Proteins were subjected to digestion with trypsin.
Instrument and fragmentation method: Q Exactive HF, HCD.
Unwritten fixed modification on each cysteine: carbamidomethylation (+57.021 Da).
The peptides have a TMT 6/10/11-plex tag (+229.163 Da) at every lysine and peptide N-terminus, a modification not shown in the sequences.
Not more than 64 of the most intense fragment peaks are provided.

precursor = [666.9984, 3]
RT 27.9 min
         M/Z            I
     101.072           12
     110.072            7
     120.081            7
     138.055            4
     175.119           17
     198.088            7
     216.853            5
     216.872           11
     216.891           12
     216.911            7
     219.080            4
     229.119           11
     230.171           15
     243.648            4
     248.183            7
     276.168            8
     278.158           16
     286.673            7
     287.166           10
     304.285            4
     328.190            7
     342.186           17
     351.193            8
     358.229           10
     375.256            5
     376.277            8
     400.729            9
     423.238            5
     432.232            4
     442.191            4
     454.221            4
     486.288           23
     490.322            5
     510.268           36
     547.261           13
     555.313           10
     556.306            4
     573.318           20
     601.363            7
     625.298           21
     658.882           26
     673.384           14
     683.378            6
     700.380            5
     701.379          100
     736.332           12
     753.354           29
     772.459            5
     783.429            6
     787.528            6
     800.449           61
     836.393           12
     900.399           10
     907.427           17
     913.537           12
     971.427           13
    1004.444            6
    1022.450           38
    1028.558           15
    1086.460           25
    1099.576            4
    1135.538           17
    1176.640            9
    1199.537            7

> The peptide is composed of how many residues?
Length: 15 residues.

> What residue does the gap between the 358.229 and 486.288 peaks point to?
Taking the difference yields 128.059, in agreement with glutamine (Q), residue mass 128.059.

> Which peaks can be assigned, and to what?
101.072: imm Q
120.081: imm F
175.119: y1
219.080: internal AM[Oxidation]
229.119: internal LD
230.171: tag ion
276.168: y2
328.190: internal VLD
358.229: b1
423.238: y3
486.288: b2
510.268: y4
555.313: b3-H2O
573.318: b3
625.298: y5
673.384: a4
701.379: b4
736.332: y6-NH3
753.354: y6
783.429: b5-NH3
800.449: b5
836.393: y7-CH4SO
900.399: y7
907.427: y8-CH4SO
913.537: b6
971.427: y8
1022.450: y9-CH4SO
1028.558: b7
1086.460: y9
1135.538: y10-CH4SO
1199.537: y10

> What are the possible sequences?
{"QQSQVLDAM[Oxidation]QDSFTR": 0.99}